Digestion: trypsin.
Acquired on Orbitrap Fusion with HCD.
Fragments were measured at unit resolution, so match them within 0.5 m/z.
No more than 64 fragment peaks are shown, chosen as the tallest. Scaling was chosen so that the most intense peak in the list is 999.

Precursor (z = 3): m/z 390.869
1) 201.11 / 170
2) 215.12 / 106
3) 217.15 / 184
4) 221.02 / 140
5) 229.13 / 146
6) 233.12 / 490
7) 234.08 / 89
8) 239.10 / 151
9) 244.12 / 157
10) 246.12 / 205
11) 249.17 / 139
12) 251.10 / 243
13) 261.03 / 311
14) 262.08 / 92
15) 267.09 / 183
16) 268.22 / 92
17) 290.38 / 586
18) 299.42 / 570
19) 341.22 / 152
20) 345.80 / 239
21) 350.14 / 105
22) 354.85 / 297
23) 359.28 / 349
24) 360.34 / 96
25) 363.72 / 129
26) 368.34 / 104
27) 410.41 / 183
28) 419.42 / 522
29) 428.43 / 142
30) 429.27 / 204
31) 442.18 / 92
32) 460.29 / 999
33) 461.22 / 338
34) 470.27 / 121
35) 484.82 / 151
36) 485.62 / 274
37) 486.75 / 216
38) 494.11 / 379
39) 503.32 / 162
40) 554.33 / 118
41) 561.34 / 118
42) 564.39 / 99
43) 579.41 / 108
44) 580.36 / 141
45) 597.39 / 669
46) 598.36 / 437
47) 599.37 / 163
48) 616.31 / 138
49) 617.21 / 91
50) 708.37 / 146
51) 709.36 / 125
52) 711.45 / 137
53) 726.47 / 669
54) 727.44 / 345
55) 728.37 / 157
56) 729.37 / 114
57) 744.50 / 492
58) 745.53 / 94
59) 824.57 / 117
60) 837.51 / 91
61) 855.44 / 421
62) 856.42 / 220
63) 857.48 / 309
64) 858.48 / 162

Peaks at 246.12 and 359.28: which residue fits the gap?
The step is 113.16; leucine or isoleucine (L/I) has residue mass 113.08 and matches it.

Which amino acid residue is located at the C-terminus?
That is arginine (R).

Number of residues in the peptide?
10 amino acid residues.

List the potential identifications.
AIMEEHTLAR (99%)

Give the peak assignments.
460.29 y4
726.47 y6
597.39 y5
299.42 y5(2+)
855.44 y7
494.11 y8(2+)
359.28 y3
727.44 y6 isotope
461.22 y4 isotope
856.42 y7 isotope
246.12 y2
341.22 y3-H2O
229.13 y2-NH3
428.43 y7(2+)
363.72 y6(2+)
360.34 y3 isotope

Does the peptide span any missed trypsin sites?
No missed sites.